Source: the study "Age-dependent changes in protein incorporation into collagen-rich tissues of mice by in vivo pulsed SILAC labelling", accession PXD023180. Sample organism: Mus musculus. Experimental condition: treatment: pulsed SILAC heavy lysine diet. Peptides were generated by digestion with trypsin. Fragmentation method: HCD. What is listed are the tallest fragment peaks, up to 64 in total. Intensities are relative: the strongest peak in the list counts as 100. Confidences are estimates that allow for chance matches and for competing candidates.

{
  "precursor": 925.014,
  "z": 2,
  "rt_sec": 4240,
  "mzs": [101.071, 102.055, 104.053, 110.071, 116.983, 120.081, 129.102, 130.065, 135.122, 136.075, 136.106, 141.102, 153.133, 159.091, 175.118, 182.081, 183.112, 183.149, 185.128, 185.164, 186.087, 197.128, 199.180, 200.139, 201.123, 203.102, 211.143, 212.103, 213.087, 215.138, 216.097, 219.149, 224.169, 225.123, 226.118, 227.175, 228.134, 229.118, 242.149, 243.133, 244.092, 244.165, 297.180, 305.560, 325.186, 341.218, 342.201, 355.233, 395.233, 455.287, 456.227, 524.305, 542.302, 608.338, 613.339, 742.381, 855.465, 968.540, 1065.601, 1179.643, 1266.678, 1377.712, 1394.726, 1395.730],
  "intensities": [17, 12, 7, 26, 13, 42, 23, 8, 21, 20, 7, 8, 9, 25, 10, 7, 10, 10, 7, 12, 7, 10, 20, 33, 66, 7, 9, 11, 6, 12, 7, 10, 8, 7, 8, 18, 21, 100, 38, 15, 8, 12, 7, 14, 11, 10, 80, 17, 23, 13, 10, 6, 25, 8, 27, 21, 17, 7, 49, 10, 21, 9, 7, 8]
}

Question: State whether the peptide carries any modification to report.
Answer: Yes, it carries a heavy SILAC label on K17.

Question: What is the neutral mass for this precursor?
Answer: It comes to 1848.013 Da, via (m/z − 1.00728) × 2.

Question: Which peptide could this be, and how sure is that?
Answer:
* DIILQSNPLLEAFGNAK(+6.02)	secure, 99%

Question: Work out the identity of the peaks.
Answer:
m/z 153.133: y1
m/z 224.169: y2
m/z 395.233: y4
m/z 542.302: y5
m/z 613.339: y6
m/z 742.381: y7
m/z 855.465: y8
m/z 968.540: y9
m/z 1065.601: y10
m/z 1179.643: y11
m/z 1266.678: y12
m/z 1394.726: y13
m/z 229.118: b2
m/z 342.201: b3
m/z 455.287: b4
m/z 135.122: y1-H2O
m/z 136.106: y1-NH3
m/z 1377.712: y13-NH3
m/z 201.123: a2
m/z 183.149: int PL-CO
m/z 186.087: int NA
m/z 199.180: int II-CO
m/z 211.143: int PL
m/z 212.103: int NP
m/z 215.138: int LE-CO
m/z 216.097: int QS
m/z 225.123: int LE-H2O
m/z 227.175: int II
m/z 242.149: int LQ
m/z 243.133: int LE
m/z 325.186: int NPL
m/z 355.233: int ILQ
m/z 524.305: int PLLEA
m/z 101.071: immonium Q
m/z 102.055: immonium E
m/z 120.081: immonium F
m/z 1395.730: y13 M+1

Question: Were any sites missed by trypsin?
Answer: None.